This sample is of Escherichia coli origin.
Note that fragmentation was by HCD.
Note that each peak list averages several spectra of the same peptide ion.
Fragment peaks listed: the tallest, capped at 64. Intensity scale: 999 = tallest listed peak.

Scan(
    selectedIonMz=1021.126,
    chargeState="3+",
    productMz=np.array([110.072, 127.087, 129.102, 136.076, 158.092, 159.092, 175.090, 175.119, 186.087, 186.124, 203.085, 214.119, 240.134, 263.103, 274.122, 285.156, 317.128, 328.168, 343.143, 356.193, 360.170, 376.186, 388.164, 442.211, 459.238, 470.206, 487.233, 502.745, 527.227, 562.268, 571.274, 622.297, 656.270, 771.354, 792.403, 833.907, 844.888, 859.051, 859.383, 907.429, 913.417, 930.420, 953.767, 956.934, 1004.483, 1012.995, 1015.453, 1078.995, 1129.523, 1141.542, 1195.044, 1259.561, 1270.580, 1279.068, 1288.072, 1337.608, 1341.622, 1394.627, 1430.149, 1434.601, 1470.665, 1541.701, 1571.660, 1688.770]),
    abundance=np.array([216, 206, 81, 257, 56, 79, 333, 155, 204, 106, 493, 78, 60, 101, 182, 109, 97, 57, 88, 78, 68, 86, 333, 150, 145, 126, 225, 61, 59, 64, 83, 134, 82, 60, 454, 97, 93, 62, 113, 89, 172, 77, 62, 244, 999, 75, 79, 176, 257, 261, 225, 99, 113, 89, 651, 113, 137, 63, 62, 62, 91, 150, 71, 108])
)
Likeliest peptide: AMANVGEMTLMSHFAEAEHPDGISSAMAR
Confidence: 99%
PTMs: none
Intensity explained: 82%
Bond coverage: 21 of 28
Assignments: immonium H (110.072), y1-NH3 (158.092), a2 (175.090), y1 (175.119), internal-AN (186.087), internal-NV-CO (186.124), b2 (203.085), internal-NV (214.119), b3 (274.122), internal-ANV (285.156), internal-MAN (317.128), y3-NH3 (360.170), b4 (388.164), a5 (459.238), b5-NH3 (470.206), b5 (487.233), y10^2 (502.745), b6-NH3 (527.227), y11-H2O^2 (562.268), y11^2 (571.274), y6 (622.297), b7-NH3 (656.270), y15^2 (771.354), y8 (792.403), y16^2 (844.888), y9 (907.429), y17^2 (913.417), y27^3 (953.767), y18^2 (956.934), y10 (1004.483), precursor-NH3^3 (1015.453), y20^2 (1078.995), y21^2 (1129.523), y11 (1141.542), y22^2 (1195.044), y23^2 (1259.561), y12 (1270.580), y24-H2O^2 (1279.068), y24^2 (1288.072), y25^2 (1337.608), y13 (1341.622), y26^2 (1394.627), y27^2 (1430.149), y14 (1470.665), y15 (1541.701), y16 (1688.770)